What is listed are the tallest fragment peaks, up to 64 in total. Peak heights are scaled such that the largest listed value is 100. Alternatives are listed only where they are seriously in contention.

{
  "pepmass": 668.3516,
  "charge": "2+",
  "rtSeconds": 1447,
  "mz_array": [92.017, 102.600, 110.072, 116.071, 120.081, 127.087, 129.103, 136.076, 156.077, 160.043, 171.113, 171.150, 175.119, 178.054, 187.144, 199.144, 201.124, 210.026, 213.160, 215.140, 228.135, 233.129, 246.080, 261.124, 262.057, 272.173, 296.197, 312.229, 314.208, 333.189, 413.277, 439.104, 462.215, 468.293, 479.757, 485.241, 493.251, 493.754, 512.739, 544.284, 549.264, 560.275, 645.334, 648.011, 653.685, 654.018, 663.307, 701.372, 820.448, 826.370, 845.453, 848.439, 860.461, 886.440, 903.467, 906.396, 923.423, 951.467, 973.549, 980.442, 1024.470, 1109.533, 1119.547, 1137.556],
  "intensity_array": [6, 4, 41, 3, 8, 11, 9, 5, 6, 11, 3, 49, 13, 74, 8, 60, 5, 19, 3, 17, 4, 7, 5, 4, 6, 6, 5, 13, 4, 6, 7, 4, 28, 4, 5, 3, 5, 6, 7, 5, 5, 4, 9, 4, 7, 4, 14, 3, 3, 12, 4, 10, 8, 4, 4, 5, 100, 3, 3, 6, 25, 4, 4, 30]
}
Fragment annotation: 175.119: y1 +R | 333.189: y3 +TG | 549.264: y5 +SE | 663.307: y6 +N | 826.370: y7 +Y | 923.423: y8 +P | 462.215: y8++ | 1024.470: y9 +T | 512.739: y9++ | 1137.556: y10 +L | 199.144: b2 +VV | 312.229: b3 +L | 413.277: b4 +T | 906.396: y8-NH3 | 1119.547: y10-H2O | 560.275: y10-H2O++ | 171.150: a2 | 187.144: internal-LT-CO | 213.160: internal-VL | 215.140: internal-LT | 233.129: internal-PY-CO | 261.124: internal-PY | 296.197: internal-VLT-H2O | 314.208: internal-VLT | 136.076: Y immonium
Rank 1: VVLTPYNSETGR [99%]
Molecular formula: C58H94N16O20
Matched intensity: 57%
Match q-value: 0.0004
Source protein: Putative Orotate phosphoribosyltransferase (Modular protein) (NITINOP_0950, A0A0S4KPK5)
Position in protein: 136-147
Protein's organism: Candidatus Nitrospira
Measured neutral mass: 1334.689 Da

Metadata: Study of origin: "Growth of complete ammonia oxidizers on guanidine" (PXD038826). Source organism: Candidatus Nitrospira inopinata. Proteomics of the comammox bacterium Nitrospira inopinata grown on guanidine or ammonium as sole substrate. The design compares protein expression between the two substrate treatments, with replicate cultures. Cells lysed in urea/thiourea, reduced with DTT, alkylated with iodoacetamide, trypsin digested, desalted on C18 ZipTips; nanoLC-MS on Q Exactive HF, Orbitrap MS 350-1550 m/z at 120,000 resolution. Digestion of the proteins employed trypsin. The spectra come from Q Exactive HF, and fragmentation was by HCD.